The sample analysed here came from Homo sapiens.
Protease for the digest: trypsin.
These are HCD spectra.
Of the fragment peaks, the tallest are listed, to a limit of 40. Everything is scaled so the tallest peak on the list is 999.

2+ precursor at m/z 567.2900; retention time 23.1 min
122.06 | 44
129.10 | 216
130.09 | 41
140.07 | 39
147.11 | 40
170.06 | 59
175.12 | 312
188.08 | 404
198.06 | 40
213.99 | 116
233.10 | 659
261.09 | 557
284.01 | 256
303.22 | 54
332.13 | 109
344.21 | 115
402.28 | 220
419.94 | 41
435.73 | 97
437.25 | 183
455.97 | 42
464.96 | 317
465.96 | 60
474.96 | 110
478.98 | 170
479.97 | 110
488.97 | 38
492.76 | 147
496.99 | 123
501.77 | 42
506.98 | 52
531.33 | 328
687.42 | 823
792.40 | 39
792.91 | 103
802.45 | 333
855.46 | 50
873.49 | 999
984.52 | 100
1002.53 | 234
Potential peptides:
1. MEADGVEVKR [99%]
PTMs: none
Chemical formula: C46H80N14O17S
Explained intensity: 67%
Backbone bonds with an ion: 8 of 9
Observed mass: 1132.565 Da
Annotation:
175.12	y1
233.10	a2
261.09	b2
303.22	y2
332.13	b3
344.21	y6(2+)
402.28	y3
437.25	y8(2+)
492.76	y9-18(2+)
501.77	y9(2+)
531.33	y4
687.42	y6
802.45	y7
855.46	y8-18
873.49	y8
984.52	y9-18
1002.53	y9